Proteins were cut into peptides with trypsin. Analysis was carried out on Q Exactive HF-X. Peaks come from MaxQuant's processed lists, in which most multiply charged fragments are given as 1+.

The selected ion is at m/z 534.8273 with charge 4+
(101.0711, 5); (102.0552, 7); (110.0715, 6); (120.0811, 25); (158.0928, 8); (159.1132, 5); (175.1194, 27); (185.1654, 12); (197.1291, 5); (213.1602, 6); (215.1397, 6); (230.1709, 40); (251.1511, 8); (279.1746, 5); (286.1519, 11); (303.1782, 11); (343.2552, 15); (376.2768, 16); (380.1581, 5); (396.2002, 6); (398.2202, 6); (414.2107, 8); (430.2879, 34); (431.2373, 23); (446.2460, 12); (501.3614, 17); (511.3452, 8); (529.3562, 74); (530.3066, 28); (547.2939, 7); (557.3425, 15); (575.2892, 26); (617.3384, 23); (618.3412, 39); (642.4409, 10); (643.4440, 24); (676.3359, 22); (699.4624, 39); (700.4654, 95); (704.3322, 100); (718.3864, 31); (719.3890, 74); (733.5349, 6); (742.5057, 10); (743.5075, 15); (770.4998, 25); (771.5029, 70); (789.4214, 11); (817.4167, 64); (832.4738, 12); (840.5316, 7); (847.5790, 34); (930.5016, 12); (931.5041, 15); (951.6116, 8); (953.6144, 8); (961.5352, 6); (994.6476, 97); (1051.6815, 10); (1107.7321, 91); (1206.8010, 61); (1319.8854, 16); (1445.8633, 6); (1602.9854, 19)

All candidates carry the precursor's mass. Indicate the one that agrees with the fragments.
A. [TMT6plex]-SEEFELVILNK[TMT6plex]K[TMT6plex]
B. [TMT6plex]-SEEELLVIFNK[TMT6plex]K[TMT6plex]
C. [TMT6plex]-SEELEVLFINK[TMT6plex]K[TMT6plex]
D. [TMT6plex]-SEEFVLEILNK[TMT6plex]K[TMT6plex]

Option: B; peptide: [TMT6plex]-SEEELLVIFNK[TMT6plex]K[TMT6plex]. Matched ions (b and y): 6 for A, 12 for B, 8 for C and 5 for D.

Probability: 99%
Peak labels: 704.3322 = b4; 994.6476 = y4; 1107.7321 = y5; 817.4167 = b5; 1206.8010 = y6; 230.1709 = intact tag; 847.5790 = y3; 575.2892 = b3; 120.0811 = Imm-F; 676.3359 = a4; 1319.8854 = y7; 376.2768 = y1; 930.5016 = b6; 446.2460 = b2; 789.4214 = a5; 547.2939 = a3; 102.0552 = Imm-E; 733.5349 = y2